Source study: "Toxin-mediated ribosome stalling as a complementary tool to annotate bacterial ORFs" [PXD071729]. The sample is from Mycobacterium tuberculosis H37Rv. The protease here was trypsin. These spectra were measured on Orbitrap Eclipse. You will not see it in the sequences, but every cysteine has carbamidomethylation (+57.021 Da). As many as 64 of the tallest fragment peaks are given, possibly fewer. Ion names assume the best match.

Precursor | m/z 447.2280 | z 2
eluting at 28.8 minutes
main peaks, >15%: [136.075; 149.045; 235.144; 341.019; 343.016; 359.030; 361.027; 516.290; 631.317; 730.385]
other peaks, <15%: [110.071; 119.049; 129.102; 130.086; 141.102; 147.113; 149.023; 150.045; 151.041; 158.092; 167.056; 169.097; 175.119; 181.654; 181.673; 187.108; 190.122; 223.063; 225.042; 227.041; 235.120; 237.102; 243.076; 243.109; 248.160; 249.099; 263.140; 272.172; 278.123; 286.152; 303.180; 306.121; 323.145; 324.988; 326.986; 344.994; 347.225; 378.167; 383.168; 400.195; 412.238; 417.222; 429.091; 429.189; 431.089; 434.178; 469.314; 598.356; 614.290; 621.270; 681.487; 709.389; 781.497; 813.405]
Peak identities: 136.08 is Imm-Y; 158.09 is y_1-NH3; 175.12 is y_1; 235.14 is a_2; 243.11 is internal-NQ; 263.14 is b_2; 286.15 is y_2-NH3; 303.18 is y_2; 378.17 is b_3; 400.20 is y_3-NH3; 417.22 is y_3; 516.29 is y_4; 614.29 is y_5-NH3; 631.32 is y_5; 730.39 is y_6
Top hit: YVDVNQR (prob. 99%)
Elemental formula: C38H60N12O13
Precursor mass error: +1.3 ppm
Backbone bonds with an ion: 6 of 6
Species: Mycobacterium tuberculosis
Order not fixed by the main ion series: none